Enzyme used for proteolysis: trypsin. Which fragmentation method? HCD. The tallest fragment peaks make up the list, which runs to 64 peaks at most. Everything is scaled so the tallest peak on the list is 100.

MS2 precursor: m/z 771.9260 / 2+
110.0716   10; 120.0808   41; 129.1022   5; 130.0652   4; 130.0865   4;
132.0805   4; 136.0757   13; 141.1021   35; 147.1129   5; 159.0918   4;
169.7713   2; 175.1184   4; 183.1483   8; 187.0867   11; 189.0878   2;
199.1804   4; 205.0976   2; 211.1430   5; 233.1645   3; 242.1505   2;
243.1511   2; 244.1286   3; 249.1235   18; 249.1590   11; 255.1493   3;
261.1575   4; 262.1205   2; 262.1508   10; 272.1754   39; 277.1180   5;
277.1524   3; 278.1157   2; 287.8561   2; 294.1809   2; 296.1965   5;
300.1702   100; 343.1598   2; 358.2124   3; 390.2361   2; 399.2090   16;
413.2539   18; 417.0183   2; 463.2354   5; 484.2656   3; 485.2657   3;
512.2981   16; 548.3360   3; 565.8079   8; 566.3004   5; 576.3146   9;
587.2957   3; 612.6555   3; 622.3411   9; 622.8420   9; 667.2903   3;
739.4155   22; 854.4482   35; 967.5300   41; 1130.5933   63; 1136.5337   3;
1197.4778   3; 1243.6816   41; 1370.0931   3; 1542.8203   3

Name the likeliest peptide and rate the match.
LWIYIDNILHSR
Chance of being right: 0.99

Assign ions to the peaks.
y1+ = 175.1184; y2+ = 262.1508; y3+ = 399.2090; y4+ = 512.2981; y6+ = 739.4155; y7+ = 854.4482; y8+ = 967.5300; y8++ = 484.2656; y9+ = 1130.5933; y10+ = 1243.6816; y10++ = 622.3411; b2+ = 300.1702; b3+ = 413.2539; b4+ = 576.3146; a2+ = 272.1754; int(IY-CO) = 249.1590; int(IY) = 277.1524; int(IDN) = 343.1598; int(IYI) = 390.2361; int(WIY) = 463.2354; Imm-H = 110.0716; Imm-Y = 136.0757; Imm-W = 159.0918; y10++ iso1 = 622.8420

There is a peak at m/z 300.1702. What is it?
The m/z 300.1702 peak is b2+, meaning the first 2 residues (LW), charge 1+.